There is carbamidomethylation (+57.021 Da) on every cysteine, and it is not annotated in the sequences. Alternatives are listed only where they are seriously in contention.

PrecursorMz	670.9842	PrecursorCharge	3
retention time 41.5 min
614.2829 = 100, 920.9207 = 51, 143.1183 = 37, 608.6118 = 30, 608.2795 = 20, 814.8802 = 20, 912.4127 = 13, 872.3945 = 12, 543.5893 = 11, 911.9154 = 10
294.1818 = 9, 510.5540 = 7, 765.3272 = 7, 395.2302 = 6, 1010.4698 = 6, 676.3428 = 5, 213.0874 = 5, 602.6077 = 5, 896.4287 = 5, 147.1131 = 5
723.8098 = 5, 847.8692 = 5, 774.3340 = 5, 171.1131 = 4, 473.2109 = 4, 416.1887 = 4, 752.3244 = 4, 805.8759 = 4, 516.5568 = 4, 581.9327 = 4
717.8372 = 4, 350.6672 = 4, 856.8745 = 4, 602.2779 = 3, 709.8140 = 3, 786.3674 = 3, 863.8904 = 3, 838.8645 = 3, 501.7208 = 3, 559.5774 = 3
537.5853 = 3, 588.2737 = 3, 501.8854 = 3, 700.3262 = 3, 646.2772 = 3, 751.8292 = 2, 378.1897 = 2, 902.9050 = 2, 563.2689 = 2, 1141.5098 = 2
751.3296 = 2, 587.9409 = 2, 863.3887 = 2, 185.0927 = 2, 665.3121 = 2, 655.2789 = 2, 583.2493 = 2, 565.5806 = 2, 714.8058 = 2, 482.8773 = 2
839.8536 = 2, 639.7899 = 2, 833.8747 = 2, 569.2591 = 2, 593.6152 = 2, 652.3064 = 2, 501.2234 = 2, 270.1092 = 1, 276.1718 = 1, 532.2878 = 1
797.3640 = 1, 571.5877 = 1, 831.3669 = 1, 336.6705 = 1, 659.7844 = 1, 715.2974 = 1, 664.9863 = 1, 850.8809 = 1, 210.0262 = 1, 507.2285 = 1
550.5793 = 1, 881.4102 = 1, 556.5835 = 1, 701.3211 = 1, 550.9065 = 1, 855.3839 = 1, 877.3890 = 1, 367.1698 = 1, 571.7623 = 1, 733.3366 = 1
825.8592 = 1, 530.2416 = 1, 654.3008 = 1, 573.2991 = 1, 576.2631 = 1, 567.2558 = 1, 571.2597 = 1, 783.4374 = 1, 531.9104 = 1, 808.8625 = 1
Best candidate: GIPDGHRHMNGYGSHTFK 0.99
Modified residues: none | Molecular formula: C87H127N29O25S | Precursor mass error: +1.4 ppm | Matched intensity: 60% | Bond coverage: 14 of 17 | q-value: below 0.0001
Peaks accounted for: 143.12 = a2 | 147.11 = y1 | 171.11 = b2 | 270.11 = int PDG | 276.17 = y2-H2O | 294.18 = y2 | 395.23 = y3 | 532.29 = y4 | 563.27 = int PDGHR | 571.26 = y10++ | 571.76 = y10++ 13C | 581.93 = y15+++ | 614.28 = y16+++ | 639.79 = y11++ | 664.99 = precursor-H2O+++ | 665.31 = precursor-NH3+++ | 676.34 = y6 | 700.33 = int PDGHRH | 717.84 = y12++ | 786.37 = y13++ | 805.88 = y14-H2O++ | 808.86 = b15++ | 814.88 = y14++ | 850.88 = b16-NH3++ | 863.39 = y15-H2O++ | 863.89 = y15-H2O++ 13C | 872.39 = y15++ | 896.43 = y8 | 911.92 = y16-H2O++ | 912.41 = y16-NH3++ | 920.92 = y16++ | 1010.47 = y9 | 1141.51 = y10

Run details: The sample is from Mus musculus. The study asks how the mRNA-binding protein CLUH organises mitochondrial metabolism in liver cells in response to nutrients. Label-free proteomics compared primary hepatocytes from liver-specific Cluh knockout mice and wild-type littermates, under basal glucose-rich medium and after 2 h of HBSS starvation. Recorded for this sample: material: primary hepatocytes; genotype: liver-specific Cluh knockout. The digest was prepared with trypsin. Instrument: Q Exactive (fragmentation by HCD).